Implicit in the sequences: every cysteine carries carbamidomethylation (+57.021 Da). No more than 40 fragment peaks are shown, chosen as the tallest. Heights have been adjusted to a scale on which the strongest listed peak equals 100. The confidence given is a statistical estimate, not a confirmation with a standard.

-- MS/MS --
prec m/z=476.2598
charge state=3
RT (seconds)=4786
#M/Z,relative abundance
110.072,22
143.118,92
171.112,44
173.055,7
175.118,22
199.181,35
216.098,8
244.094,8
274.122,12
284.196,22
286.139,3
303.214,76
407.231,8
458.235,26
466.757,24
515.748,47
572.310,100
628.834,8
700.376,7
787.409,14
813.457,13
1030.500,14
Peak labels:
* 572.310 = y5
* 143.118 = a2
* 303.214 = y2
* 515.748 = y10 2+
* 171.112 = b2
* 458.235 = y9 2+
* 284.196 = b3
* 175.118 = y1
* 1030.500 = y10
* 787.409 = y7
* 628.834 = y12 2+
* 244.094 = int. DGA
* 216.098 = int. SQ
* 700.376 = y6
* 173.055 = int. DG
* 286.139 = int. LDG
Peptide matches: {"GILLDGASQPGDKR": "99%"}
Modifications: none
Formula: C60H103N19O21
Precursor error: -0.0 ppm
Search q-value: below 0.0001
Protein: 4-hydroxyphenylpyruvate dioxygenase (hpd, Q88HC7)

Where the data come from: Organism of origin: Pseudomonas putida KT2440. Sample conditions: strain: PaW85 (KT2440 isogenic); material: whole cells; genotype: truA deletion; medium: M9 glucose + casamino acids; time: mid-log phase. The digest was prepared with trypsin. Tandem mass spectra were obtained on LTQ Orbitrap XL.